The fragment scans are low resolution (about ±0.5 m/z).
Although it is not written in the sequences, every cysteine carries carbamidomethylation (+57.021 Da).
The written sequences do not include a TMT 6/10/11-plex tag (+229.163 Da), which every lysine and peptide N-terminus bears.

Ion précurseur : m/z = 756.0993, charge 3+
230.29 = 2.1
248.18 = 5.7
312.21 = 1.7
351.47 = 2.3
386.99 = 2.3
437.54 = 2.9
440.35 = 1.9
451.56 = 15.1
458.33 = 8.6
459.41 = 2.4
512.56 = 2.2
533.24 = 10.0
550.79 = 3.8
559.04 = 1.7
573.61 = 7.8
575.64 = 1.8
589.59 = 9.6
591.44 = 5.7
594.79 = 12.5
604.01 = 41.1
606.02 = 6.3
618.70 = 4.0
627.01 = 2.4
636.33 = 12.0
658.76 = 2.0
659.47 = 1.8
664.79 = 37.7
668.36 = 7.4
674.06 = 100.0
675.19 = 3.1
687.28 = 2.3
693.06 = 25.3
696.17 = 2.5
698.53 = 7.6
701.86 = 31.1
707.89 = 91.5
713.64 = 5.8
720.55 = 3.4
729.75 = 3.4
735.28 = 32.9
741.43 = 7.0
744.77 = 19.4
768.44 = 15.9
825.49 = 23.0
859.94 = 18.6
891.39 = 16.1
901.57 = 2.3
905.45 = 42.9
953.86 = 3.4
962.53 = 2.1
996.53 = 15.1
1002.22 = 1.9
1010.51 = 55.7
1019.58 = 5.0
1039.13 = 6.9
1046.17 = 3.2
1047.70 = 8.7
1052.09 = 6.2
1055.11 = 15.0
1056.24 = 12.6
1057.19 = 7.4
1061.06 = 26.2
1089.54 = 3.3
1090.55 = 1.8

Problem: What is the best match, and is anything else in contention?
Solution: {"NKAEYLKNCPITQ": 0.99}

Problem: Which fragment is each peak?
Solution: 674.06 [b11(3+)], 707.89 [b12(3+)], 1010.51 [b11(2+)], 905.45 [b9(2+)], 604.01 [b9(3+)], 1061.06 [b12(2+)], 825.49 [b8(2+)], 768.44 [b7(2+)], 451.56 [b4(2+)], 533.24 [b5(2+)], 589.59 [b6(2+)], 1047.70 [b5-NH3], 458.33 [y4], 248.18 [y2], 1089.54 [y7], 459.41 [y4 isotope], 901.57 [b4], 351.47 [b2(2+)], 386.99 [b3(2+)], 1090.55 [y7 isotope]

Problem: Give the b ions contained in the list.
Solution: b2, b3, b4, b5, b6, b7, b8, b9, b11 and b12.

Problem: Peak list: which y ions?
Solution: y2, y4 and y7.